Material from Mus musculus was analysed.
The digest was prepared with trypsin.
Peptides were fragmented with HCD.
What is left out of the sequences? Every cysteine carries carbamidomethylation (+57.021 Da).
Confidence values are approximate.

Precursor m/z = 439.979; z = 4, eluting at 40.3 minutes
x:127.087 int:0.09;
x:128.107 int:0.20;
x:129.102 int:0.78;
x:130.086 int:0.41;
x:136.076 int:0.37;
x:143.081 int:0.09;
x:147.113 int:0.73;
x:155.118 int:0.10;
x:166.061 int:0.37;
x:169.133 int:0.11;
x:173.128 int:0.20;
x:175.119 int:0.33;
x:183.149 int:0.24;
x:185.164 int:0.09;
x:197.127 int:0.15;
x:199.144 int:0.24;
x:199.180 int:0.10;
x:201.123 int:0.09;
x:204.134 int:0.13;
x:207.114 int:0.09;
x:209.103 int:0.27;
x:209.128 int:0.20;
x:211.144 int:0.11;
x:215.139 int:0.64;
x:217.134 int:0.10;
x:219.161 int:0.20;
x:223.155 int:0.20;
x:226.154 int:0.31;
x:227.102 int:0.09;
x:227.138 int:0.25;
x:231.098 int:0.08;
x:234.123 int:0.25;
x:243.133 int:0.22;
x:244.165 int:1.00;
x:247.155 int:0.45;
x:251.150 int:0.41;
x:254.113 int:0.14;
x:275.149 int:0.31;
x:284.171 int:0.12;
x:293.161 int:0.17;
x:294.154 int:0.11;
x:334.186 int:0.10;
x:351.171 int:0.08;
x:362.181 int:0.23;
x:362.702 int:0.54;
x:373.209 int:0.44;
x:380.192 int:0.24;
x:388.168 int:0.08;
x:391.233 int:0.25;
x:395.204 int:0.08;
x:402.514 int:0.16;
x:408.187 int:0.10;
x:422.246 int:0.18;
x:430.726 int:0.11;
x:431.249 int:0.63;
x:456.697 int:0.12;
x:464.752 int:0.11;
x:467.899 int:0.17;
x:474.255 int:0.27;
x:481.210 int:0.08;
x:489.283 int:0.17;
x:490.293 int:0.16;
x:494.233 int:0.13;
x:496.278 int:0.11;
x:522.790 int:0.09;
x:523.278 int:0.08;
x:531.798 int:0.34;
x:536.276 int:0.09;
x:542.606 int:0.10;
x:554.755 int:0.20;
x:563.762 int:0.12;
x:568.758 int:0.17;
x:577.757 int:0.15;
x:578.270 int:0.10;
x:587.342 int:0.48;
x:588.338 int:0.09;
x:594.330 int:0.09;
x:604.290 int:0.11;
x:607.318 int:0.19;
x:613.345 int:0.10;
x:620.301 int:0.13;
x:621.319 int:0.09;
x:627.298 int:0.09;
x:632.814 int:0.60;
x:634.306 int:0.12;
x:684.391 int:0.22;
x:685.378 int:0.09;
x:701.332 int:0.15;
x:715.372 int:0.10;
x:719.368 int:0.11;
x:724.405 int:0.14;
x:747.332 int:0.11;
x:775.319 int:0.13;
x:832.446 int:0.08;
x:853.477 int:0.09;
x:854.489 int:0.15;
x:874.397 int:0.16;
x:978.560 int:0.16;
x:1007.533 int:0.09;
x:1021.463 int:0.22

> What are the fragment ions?
| m/z | ion |
|---|---|
| 147.113 | y1 |
| 244.165 | y2 |
| 391.233 | y3 |
| 1007.533 | y9 |
| 632.814 | y11^2 |
| 467.899 | y12^3 |
| 243.133 | b2 |
| 634.306 | b11^2 |
| 129.102 | y1-H2O |
| 130.086 | y1-NH3 |
| 226.154 | y2-H2O |
| 227.138 | y2-NH3 |
| 215.139 | a2 |
| 294.154 | int. HVG |
| 362.181 | int. EIH-H2O |
| 380.192 | int. EIH |

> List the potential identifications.
LEIHPCSHVGHVFPK
Confidence: confident, 99%